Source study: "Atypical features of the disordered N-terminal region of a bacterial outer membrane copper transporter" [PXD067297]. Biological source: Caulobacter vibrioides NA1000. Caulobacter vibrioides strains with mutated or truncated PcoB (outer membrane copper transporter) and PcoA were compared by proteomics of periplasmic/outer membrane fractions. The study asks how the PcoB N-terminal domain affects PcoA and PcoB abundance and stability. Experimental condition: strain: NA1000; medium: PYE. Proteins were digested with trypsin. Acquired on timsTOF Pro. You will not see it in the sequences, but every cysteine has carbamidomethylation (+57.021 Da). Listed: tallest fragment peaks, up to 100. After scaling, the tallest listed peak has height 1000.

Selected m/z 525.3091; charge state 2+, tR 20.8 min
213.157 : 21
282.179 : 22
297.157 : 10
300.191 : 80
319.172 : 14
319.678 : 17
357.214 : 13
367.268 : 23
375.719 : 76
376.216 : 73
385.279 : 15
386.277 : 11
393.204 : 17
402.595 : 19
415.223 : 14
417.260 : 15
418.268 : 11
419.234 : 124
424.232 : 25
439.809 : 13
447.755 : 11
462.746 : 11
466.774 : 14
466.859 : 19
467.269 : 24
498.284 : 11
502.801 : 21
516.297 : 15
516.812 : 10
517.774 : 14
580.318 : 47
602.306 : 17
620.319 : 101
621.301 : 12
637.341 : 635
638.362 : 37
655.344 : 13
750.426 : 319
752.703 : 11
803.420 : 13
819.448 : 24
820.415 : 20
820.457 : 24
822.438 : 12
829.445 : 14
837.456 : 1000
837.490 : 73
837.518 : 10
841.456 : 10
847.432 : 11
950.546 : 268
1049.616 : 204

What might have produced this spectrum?
  VLSLGYNKR (firm)

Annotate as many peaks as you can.
y3 417.260, y4 580.318, y5 637.341, y5(2+) 319.172, y6 750.426, y6(2+) 375.719, y7 837.456, y7(2+) 419.234, y8 950.546, b2 213.157, b3 300.191, y5-NH3 620.319, y7-H2O 819.448, y7-NH3 820.415, y8-H2O(2+) 466.774, y8-NH3(2+) 467.269, b3-H2O 282.179, prec-H2O(2+) 516.297, y7-H2O+i 820.457

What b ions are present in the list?
b2 and b3.